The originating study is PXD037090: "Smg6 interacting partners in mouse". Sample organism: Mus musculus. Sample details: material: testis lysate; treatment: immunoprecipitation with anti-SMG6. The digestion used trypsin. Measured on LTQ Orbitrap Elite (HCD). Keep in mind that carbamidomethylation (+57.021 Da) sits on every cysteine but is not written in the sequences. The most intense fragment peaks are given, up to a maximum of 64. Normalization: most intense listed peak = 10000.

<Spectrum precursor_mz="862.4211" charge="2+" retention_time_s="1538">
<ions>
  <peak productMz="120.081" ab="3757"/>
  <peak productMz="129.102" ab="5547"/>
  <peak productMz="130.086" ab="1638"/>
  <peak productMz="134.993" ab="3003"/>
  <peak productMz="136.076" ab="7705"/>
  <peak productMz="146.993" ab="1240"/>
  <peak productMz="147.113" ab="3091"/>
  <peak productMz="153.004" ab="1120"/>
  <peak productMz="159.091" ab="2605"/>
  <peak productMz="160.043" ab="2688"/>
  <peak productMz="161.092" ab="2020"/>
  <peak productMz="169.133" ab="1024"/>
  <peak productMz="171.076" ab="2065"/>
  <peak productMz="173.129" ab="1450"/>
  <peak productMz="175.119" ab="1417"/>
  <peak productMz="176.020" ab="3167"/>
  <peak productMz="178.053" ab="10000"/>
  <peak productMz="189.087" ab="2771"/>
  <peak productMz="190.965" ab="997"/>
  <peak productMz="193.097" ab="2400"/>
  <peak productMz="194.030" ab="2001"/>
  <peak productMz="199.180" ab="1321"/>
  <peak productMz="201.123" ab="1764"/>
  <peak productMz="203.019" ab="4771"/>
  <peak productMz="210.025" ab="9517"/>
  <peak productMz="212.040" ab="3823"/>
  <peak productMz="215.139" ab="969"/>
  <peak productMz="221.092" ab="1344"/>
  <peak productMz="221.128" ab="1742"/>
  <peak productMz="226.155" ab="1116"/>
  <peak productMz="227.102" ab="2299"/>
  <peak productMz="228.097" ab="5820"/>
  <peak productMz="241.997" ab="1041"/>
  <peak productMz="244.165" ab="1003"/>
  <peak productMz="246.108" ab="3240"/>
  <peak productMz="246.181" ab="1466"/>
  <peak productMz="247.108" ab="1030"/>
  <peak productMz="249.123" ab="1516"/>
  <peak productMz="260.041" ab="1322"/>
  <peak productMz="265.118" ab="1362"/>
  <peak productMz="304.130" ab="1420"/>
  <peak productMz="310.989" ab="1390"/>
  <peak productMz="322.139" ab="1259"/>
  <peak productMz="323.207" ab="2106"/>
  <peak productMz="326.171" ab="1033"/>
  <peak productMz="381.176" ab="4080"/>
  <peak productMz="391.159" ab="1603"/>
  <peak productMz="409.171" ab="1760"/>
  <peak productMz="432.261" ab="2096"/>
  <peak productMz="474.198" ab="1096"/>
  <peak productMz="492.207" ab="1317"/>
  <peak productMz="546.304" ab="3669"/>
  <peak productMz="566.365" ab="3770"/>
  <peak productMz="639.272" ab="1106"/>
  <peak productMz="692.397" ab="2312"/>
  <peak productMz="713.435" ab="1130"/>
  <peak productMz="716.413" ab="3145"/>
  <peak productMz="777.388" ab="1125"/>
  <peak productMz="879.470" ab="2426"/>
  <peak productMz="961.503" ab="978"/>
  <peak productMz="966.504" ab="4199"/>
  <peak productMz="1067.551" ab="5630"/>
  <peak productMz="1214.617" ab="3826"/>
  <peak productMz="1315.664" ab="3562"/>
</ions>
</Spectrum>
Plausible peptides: {"TSGYTFTSYGINWVK": "confident"}
Modifications: none; Molecular formula: C81H114N18O24; Theoretical neutral mass: 1722.8253 Da; Explained intensity: 56%; Bonds covered: 12 of 14; Order taken from the database: T1-S2, G10-I11
Explained peaks: y1+ at 147.113 | y2+ at 246.181 | y3+ at 432.261 | y4+ at 546.304 | y6+ at 716.413 | y7+ at 879.470 | y8+ at 966.504 | y9+ at 1067.551 | y10+ at 1214.617 | y11+ at 1315.664 | b2+ at 189.087 | b3+ at 246.108 | b4+ at 409.171 | y1-H2O+ at 129.102 | y1-NH3+ at 130.086 | b2-H2O+ at 171.076 | b3-H2O+ at 228.097 | b4-H2O+ at 391.159 | b5-H2O+ at 492.207 | b6-H2O+ at 639.272 | a2+ at 161.092 | a4+ at 381.176 | int GY-CO at 193.097 | int GY at 221.092 | int TF-CO at 221.128 | int YT-H2O at 247.108 | int TF at 249.123 | int YT at 265.118 | int GYT-H2O at 304.130 | int GYT at 322.139 | imm(F) at 120.081 | imm(Y) at 136.076 | imm(W) at 159.091